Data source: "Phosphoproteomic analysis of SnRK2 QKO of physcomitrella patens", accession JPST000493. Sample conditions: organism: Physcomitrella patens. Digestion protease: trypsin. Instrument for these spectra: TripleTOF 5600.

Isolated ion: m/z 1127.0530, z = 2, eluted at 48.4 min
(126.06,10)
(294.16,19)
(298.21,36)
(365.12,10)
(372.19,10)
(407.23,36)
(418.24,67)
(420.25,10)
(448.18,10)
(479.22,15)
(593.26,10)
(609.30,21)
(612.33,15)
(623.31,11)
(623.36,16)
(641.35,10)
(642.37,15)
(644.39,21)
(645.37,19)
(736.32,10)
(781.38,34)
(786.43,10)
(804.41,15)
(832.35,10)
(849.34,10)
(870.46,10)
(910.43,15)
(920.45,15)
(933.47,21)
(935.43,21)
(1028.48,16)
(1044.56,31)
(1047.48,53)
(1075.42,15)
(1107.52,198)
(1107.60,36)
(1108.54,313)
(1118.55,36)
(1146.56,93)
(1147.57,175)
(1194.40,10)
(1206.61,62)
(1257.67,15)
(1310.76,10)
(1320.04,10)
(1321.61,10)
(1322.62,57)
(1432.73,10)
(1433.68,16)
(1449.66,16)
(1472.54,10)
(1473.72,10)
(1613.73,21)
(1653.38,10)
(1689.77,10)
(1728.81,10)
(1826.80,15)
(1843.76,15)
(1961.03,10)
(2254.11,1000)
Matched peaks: 407.23 = y3 +LM[Oxidation]K, 781.38 = y7, 1107.52 = y10 +PTQ, 1206.61 = y11 +V, 1321.61 = y12 +D, 1449.66 = y13 +Q, 298.21 = b3 +VVV, 641.35 = b6 +IDD, 804.41 = b7 +Y, 1047.48 = b9 +QD, 1146.56 = b10 +V, 1118.55 = p-NH3++
Peptide candidates: {"VVVIDDYQDVPTQSESALM[Oxidation]K": "90%"}
Modifications: oxidation on M19
Theoretical neutral mass: 2252.0882 Da
Error: +1.4 ppm
Measured neutral mass: 2252.091 Da